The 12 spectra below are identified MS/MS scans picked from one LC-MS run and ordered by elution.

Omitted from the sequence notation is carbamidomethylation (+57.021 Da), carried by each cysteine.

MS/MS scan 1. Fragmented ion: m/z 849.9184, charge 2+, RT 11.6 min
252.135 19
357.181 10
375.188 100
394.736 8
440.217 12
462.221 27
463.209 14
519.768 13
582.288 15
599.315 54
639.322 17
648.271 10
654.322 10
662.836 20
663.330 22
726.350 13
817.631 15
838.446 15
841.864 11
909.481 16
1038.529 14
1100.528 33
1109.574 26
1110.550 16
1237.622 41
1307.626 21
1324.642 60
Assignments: 375.188 -> y4 | 462.221 -> y5 | 1100.528 -> y12 | 599.315 -> b6 | 838.446 -> b9 | 909.481 -> b10 | 1038.529 -> b11 | 519.768 -> b11++ | 1109.574 -> b12 | 1237.622 -> b13 | 1324.642 -> b14 | 662.836 -> b14++ | 357.181 -> y4-H2O | 440.217 -> b4-NH3 | 582.288 -> b6-NH3 | 1307.626 -> b14-NH3 | 654.322 -> b14-NH3++
Call: KEAQAAPAAAEAQSPTAS [fairly high]
Precursor error: +0.1 ppm
Cleavages seen: 7 of 17
Taxon: Myxococcus xanthus
Neutral mass: 1697.822 Da

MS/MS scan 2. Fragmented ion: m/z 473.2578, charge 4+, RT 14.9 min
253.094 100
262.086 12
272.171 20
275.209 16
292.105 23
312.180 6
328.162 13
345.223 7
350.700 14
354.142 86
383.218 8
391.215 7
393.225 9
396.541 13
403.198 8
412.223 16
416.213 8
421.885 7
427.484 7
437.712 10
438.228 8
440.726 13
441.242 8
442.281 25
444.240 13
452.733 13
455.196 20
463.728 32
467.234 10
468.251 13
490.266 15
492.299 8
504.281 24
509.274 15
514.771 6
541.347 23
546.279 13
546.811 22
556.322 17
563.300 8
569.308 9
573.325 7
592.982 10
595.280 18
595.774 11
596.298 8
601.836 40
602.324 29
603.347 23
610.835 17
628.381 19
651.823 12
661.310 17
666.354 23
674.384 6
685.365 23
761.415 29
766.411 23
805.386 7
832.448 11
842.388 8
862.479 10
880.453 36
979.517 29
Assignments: 345.223 -> y3 | 541.347 -> y5 | 628.381 -> y6 | 383.218 -> y7++ | 862.479 -> y8 | 569.308 -> y16+++ | 592.982 -> y17+++ | 514.771 -> b10++ | 563.300 -> b11++ | 880.453 -> y17-NH3++
Call: LAHVHGADLNPHSPVVAR [fairly high]
Precursor error: +0.0 ppm
Cleavages seen: 7 of 17
Taxon: Myxococcus xanthus
Neutral mass: 1889.002 Da
Probable co-eluting peptide: AQQIVNYVNDKK, charge 3, m/z 473.92; its peaks: 275.209 -> y2 | 328.162 -> b3 | 504.281 -> y4 | 603.347 -> y5 | 766.411 -> y6

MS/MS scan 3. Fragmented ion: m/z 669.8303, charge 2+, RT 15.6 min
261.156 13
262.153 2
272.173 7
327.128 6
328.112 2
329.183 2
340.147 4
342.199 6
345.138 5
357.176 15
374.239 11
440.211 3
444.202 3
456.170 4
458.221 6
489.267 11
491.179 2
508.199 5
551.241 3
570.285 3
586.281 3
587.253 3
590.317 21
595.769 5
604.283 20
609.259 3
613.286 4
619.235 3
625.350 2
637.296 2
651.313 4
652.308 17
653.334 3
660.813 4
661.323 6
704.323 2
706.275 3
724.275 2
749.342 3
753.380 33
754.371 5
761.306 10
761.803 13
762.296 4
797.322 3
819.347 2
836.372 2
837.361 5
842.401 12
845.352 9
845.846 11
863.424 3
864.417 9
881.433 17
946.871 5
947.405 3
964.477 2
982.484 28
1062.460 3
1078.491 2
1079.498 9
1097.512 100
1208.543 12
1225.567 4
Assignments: 261.156 -> y2 | 374.239 -> y3 | 489.267 -> y4 | 590.317 -> y5 | 753.380 -> y6 | 881.433 -> y7 | 982.484 -> y8 | 1097.512 -> y9 | 1225.567 -> y10 | 613.286 -> y10++ | 357.176 -> b3 | 458.221 -> b4 | 586.281 -> b5 | 749.342 -> b6 | 1078.491 -> b9 | 863.424 -> y7-H2O | 864.417 -> y7-NH3 | 964.477 -> y8-H2O | 1079.498 -> y9-H2O | 1208.543 -> y10-NH3 | 604.283 -> y10-H2O++ | 340.147 -> b3-NH3 | 440.211 -> b4-H2O | 947.405 -> b8-H2O | 329.183 -> a3 | 660.813 -> parent-H2O++ | 661.323 -> parent-NH3++ | 327.128 -> internal QDT-H2O | 345.138 -> internal QDT | 508.199 -> internal DTQY
Call: LQDTQYTDLNK [high]
Precursor error: -0.2 ppm
Cleavages seen: 9 of 10
Taxon: Myxococcus xanthus
Neutral mass: 1337.646 Da

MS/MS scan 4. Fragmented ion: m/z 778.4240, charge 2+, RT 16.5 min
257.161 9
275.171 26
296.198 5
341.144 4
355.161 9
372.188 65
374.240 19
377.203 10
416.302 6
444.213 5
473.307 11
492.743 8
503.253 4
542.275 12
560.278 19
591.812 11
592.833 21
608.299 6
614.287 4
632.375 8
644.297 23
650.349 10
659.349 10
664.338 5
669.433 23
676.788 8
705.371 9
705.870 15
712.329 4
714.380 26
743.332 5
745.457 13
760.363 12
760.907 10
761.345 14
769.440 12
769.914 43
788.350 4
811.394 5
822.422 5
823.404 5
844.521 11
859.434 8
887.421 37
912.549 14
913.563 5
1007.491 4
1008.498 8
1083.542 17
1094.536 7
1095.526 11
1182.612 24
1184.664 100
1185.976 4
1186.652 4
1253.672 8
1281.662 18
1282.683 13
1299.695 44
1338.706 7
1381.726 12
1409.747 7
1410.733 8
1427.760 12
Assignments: 416.302 -> y3 | 632.375 -> y5 | 745.457 -> y6 | 844.521 -> y7 | 1184.664 -> y10 | 592.833 -> y10++ | 1299.695 -> y11 | 650.349 -> y11++ | 1427.760 -> y12 | 714.380 -> y12++ | 257.161 -> b2 | 372.188 -> b3 | 712.329 -> b6 | 811.394 -> b7 | 1381.726 -> b12 | 1281.662 -> y11-H2O | 1282.683 -> y11-NH3 | 1409.747 -> y12-H2O | 1410.733 -> y12-NH3 | 705.371 -> y12-H2O++ | 705.870 -> y12-NH3++ | 355.161 -> b3-NH3 | 769.914 -> parent-NH3++ | 341.144 -> internal QDP
Call: KQDPNEVISEIKR [high]
Precursor error: -2.0 ppm
Cleavages seen: 8 of 12
Taxon: Myxococcus xanthus
Neutral mass: 1554.833 Da

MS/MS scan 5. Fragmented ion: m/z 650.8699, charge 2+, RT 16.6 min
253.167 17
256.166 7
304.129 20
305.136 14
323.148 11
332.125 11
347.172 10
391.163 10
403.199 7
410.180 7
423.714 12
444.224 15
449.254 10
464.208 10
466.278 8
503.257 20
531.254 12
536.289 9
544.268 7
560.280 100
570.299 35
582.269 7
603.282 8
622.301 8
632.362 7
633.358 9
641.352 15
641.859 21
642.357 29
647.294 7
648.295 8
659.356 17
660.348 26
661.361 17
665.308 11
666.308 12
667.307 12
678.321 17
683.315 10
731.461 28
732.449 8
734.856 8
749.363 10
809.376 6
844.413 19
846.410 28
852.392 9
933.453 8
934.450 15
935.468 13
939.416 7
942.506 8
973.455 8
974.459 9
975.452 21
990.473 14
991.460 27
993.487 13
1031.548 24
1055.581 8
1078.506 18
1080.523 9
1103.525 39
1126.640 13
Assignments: 1031.548 -> y10 | 570.299 -> b5 | 942.506 -> b9 | 1055.581 -> b10 | 1126.640 -> b11 | 253.167 -> b2-NH3 | 641.859 -> parent-H2O++ | 642.357 -> parent-NH3++
Call: IRQGDTLSAIAR [fairly high]
Precursor error: -0.5 ppm
Cleavages seen: 5 of 11
Taxon: Myxococcus xanthus
Neutral mass: 1299.725 Da

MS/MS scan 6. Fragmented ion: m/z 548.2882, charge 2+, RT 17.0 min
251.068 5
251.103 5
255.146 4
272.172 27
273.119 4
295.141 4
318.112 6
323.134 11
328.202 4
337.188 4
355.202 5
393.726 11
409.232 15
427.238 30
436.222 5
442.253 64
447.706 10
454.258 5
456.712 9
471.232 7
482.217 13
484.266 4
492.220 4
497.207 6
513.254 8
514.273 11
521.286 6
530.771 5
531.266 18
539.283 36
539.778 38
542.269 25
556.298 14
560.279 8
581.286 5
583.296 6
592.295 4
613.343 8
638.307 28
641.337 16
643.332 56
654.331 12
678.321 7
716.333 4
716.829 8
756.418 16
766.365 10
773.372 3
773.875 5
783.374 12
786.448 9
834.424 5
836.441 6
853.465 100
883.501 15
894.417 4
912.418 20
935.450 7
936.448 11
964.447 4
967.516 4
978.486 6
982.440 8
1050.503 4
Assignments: 272.172 -> y2 | 409.232 -> y3 | 556.298 -> y4 | 643.332 -> y5 | 756.418 -> y6 | 853.465 -> y7 | 427.238 -> y7++ | 967.516 -> y8 | 484.266 -> y8++ | 255.146 -> y2-NH3 | 836.441 -> y7-NH3 | 323.134 -> b3-NH3 | 436.222 -> b4-NH3 | 539.283 -> parent-H2O++ | 539.778 -> parent-NH3++
Call: QNPLSFHPR [high]
Precursor error: -0.3 ppm
Cleavages seen: 7 of 8
Taxon: Myxococcus xanthus
Neutral mass: 1094.562 Da
Probable co-eluting peptide: LESQGVFCR, charge 2, m/z 548.26; its peaks: 482.217 -> y3 | 581.286 -> y4 | 638.307 -> y5 | 766.365 -> y6 | 982.440 -> y8

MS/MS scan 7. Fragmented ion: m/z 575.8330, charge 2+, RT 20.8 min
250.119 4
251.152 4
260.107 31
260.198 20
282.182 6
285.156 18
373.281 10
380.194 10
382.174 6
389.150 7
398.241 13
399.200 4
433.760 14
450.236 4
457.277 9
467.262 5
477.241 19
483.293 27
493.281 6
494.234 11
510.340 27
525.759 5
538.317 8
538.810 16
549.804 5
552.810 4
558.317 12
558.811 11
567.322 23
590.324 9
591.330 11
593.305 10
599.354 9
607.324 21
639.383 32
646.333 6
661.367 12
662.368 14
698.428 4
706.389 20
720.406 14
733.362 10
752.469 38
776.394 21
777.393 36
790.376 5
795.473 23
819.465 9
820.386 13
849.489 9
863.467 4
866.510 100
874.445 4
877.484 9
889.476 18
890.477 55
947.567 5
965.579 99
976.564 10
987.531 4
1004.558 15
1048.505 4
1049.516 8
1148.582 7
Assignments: 260.198 -> y2 | 373.281 -> y3 | 510.340 -> y4 | 639.383 -> y5 | 752.469 -> y6 | 866.510 -> y7 | 433.760 -> y7++ | 965.579 -> y8 | 483.293 -> y8++ | 285.156 -> b3 | 399.200 -> b4 | 1004.558 -> b9 | 849.489 -> y7-NH3 | 947.567 -> y8-H2O | 538.317 -> y9-H2O++ | 538.810 -> y9-NH3++ | 382.174 -> b4-NH3 | 874.445 -> b8-NH3 | 987.531 -> b9-NH3 | 976.564 -> a9 | 567.322 -> parent-NH3++ | 251.152 -> internal HI | 380.194 -> internal LEH | 493.281 -> internal LEHI | 494.234 -> internal NLEH
Call: GQVNLEHIIK [high]
Precursor error: +0.7 ppm
Cleavages seen: 8 of 9
Taxon: Myxococcus xanthus
Neutral mass: 1149.651 Da
Probable co-eluting peptide: VCLDALSASGR, charge 2, m/z 574.79; its peaks: 260.107 -> b2 | 477.241 -> y5 | 590.324 -> y6 | 661.367 -> y7 | 776.394 -> y8 | 889.476 -> y9

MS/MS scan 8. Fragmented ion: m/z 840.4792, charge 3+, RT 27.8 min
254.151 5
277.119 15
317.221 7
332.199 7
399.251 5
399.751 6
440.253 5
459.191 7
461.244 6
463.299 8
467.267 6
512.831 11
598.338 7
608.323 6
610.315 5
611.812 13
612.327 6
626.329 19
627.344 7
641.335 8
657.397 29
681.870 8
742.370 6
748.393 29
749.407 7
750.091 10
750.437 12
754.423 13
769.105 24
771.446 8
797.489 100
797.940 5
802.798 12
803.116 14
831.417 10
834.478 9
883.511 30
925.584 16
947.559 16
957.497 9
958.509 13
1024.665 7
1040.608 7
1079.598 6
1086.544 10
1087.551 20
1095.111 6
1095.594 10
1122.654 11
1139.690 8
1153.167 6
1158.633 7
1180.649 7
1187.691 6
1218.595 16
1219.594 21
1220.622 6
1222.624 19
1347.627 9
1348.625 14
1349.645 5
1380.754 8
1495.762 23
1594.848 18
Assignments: 797.489 -> y8 | 399.251 -> y8++ | 925.584 -> y9 | 463.299 -> y9++ | 1024.665 -> y10 | 512.831 -> y10++ | 1139.690 -> y11 | 883.511 -> y17++ | 947.559 -> y18++ | 1040.608 -> y19++ | 1153.167 -> y22++ | 769.105 -> y22+++ | 440.253 -> b5 | 626.329 -> b6 | 754.423 -> b7 | 1079.598 -> b10 | 1180.649 -> b11 | 1380.754 -> b13 | 1495.762 -> b14 | 748.393 -> b14++ | 1594.848 -> b15 | 797.940 -> b15++ | 1095.111 -> b21++ | 1122.654 -> y11-NH3 | 254.151 -> b3-H2O | 608.323 -> b6-H2O | 681.870 -> b13-H2O++ | 598.338 -> a6 | 834.478 -> parent-H2O+++ | 467.267 -> internal PAVAQ
Call: LTGPAWKPEVTSLDVKPAVAQIAK [fairly high]
Precursor error: -0.1 ppm
Cleavages seen: 11 of 23
Taxon: Myxococcus xanthus
Neutral mass: 2518.416 Da
Probable co-eluting peptide: ALFEMEDANPGSVVAK, charge 2, m/z 839.41; its peaks: 317.221 -> y3 | 332.199 -> b3 | 461.244 -> b4 | 657.397 -> y7 | 1086.544 -> y11

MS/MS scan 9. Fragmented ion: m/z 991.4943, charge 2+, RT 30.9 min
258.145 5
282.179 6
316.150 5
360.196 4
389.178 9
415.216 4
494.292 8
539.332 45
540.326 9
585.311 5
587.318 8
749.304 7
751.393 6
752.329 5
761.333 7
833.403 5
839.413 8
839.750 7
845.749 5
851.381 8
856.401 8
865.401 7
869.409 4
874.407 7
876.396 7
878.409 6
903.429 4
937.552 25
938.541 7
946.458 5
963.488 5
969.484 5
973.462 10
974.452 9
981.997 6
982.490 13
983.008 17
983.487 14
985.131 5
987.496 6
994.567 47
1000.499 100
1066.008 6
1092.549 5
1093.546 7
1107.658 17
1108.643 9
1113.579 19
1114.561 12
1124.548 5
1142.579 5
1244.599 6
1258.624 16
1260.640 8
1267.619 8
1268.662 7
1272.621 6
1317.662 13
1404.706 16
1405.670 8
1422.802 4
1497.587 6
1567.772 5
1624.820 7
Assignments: 360.196 -> y3 | 587.318 -> y5 | 903.429 -> y8 | 1000.499 -> y9 | 1113.579 -> y10 | 1260.640 -> y11 | 1317.662 -> y12 | 1404.706 -> y13 | 1567.772 -> y14 | 415.216 -> b4 | 869.409 -> b8 | 982.490 -> b9 | 983.487 -> y9-NH3 | 833.403 -> y15-NH3++ | 282.179 -> b3-H2O | 851.381 -> b8-H2O | 316.150 -> internal TVD
Call: VTVDYSGFLPGCVQVNAR [high]
Precursor error: +0.7 ppm
Cleavages seen: 9 of 17
Taxon: Myxococcus xanthus
Neutral mass: 1980.974 Da

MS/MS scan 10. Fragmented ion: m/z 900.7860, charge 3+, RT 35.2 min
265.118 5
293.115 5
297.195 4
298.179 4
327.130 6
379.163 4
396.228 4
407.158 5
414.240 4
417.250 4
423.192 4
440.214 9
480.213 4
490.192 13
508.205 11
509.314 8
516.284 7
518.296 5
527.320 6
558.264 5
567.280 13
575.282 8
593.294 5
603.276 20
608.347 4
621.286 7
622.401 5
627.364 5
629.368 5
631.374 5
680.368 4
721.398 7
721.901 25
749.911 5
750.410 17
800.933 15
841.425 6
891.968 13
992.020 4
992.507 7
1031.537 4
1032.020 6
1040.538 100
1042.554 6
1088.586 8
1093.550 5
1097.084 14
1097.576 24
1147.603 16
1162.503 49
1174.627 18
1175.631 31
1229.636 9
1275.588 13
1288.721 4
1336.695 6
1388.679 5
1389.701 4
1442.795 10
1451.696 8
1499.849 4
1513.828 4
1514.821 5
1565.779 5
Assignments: 567.280 -> y5 | 680.368 -> y6 | 1093.550 -> y10 | 1336.695 -> y12 | 1451.696 -> y13 | 992.020 -> y18++ | 1040.538 -> y19++ | 1097.084 -> y20++ | 1147.603 -> y21++ | 407.158 -> b4 | 508.205 -> b5 | 621.286 -> b6 | 1031.537 -> y19-H2O++ | 1032.020 -> y19-NH3++ | 490.192 -> b5-H2O | 603.276 -> b6-H2O | 379.163 -> a4 | 480.213 -> a5 | 593.294 -> a6 | 298.179 -> internal IPS | 516.284 -> internal PSIFA | 629.368 -> internal PSIFAI
Call: GGEYTIPSIFAIDDKGNELIGYEAK [fairly high]
Precursor error: +1.2 ppm
Cleavages seen: 9 of 24
Neutral mass: 2699.336 Da
Probable co-eluting peptide: ATLGALLPDDLAESMER, charge 2, m/z 901.46; its peaks: 414.240 -> b5 | 527.320 -> b6 | 1162.503 -> y10 | 1275.588 -> y11 | 1388.679 -> y12

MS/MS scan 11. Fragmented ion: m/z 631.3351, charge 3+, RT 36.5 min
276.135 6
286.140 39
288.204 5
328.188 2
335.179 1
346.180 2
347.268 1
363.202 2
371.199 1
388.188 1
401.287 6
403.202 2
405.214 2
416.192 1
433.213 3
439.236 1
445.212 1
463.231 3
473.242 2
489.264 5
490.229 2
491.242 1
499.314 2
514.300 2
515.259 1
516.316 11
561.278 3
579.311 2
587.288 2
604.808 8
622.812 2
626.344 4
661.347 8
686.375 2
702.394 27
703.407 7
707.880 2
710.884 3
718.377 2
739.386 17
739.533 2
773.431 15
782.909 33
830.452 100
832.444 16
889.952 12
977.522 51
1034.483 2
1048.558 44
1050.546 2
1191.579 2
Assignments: 561.278 -> y10++ | 604.808 -> y11++ | 661.347 -> y12++ | 710.884 -> y13++ | 739.386 -> y14++ | 782.909 -> y15++ | 832.444 -> y16++ | 889.952 -> y17++ | 328.188 -> b3 | 587.288 -> y6-NH3 | 1191.579 -> y11-NH3
Call: LDVSGVLSVFRDEATGAR [fairly high]
Precursor error: +1.9 ppm
Cleavages seen: 8 of 17
Taxon: Myxococcus xanthus
Neutral mass: 1890.983 Da

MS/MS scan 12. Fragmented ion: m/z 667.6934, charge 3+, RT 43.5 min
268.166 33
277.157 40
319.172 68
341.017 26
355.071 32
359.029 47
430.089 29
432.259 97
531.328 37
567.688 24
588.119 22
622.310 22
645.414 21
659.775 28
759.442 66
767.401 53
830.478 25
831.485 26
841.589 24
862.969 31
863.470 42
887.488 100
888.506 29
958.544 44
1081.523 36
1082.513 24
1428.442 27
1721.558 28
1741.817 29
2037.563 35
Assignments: 319.172 -> y3 | 432.259 -> y4 | 531.328 -> y5 | 759.442 -> y7 | 830.478 -> y8 | 958.544 -> y10 | 862.969 -> y18++ | 277.157 -> b2 | 268.166 -> internal LPG | 831.485 -> y8 isotope | 863.470 -> y18++ isotope
Call: YLPGILDAAEAGADLVLGSR [fairly high]
Precursor error: +0.3 ppm
Cleavages seen: 7 of 19
Taxon: Myxococcus xanthus
Neutral mass: 2000.058 Da

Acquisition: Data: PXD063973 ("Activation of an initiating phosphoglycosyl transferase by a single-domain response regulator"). The specimen is from Myxococcus xanthus DK 1622. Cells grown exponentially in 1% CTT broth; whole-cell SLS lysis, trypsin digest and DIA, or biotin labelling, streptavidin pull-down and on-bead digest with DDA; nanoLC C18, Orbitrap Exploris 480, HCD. Sample conditions: strain: DK1622 background; material: cells. Protease used: trypsin. Acquisition: HCD on Orbitrap Exploris 480.